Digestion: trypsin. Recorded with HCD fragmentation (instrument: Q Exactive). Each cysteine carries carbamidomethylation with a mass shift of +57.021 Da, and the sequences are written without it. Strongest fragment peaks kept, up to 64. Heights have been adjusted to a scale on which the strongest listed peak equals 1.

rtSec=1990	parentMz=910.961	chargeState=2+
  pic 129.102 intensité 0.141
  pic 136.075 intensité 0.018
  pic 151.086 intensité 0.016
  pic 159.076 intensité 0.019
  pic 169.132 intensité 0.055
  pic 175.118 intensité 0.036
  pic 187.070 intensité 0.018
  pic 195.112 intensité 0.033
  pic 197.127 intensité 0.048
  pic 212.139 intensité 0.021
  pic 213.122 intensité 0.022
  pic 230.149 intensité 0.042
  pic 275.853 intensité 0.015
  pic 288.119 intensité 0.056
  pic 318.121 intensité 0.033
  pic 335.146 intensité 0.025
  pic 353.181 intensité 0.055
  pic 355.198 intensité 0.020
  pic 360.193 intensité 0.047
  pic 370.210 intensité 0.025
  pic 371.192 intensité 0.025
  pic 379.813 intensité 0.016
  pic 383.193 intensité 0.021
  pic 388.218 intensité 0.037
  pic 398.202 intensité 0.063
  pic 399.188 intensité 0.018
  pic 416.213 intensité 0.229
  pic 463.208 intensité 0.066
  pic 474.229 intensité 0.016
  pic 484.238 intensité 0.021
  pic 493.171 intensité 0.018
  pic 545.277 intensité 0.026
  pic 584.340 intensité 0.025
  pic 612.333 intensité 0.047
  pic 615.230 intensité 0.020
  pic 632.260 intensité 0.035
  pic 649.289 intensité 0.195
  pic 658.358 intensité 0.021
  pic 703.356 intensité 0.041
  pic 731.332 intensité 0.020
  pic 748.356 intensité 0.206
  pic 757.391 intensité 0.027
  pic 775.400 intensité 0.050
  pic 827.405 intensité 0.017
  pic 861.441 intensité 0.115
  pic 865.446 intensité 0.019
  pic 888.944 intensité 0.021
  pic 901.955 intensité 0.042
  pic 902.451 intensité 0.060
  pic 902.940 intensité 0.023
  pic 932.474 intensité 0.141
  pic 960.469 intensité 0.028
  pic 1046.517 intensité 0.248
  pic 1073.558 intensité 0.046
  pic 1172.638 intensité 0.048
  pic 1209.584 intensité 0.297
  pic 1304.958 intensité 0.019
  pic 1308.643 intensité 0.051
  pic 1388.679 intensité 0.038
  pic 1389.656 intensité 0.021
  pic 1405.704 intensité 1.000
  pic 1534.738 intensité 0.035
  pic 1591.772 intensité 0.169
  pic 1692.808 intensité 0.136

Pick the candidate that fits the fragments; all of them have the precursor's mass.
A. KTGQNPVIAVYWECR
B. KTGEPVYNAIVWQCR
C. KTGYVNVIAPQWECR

The peptide is KTGEPVYNAIVWQCR (B).

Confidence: 99%
Fragment ions: {"immonium Y": 136.075, "int. TG": 159.076, "int. PV-CO": 169.132, "y1": 175.118, "int. GE": 187.070, "int. PV": 197.127, "b2-H2O": 212.139, "b2-NH3": 213.122, "b2": 230.149, "int. TGE": 288.119, "y2-NH3": 318.121, "y2": 335.146, "int. PVY": 360.193, "int. GEPV": 383.193, "a4": 388.218, "b4-H2O": 398.202, "b4-NH3": 399.188, "b4": 416.213, "y3": 463.208, "a6": 584.340, "b6": 612.333, "y4-NH3": 632.260, "y4": 649.289, "int. PVYNAI": 658.358, "y11^2+": 703.356, "y5-NH3": 731.332, "y5": 748.356, "b7-H2O": 757.391, "b7": 775.400, "y6": 861.441, "prec-H2O^2+": 901.955, "prec-NH3^2+": 902.451, "y7": 932.474, "b9": 960.469, "y8": 1046.517, "b10": 1073.558, "b11": 1172.638, "y9": 1209.584, "y10": 1308.643, "y11-NH3": 1388.679, "y11": 1405.704, "y12": 1534.738, "y13": 1591.772, "y14": 1692.808}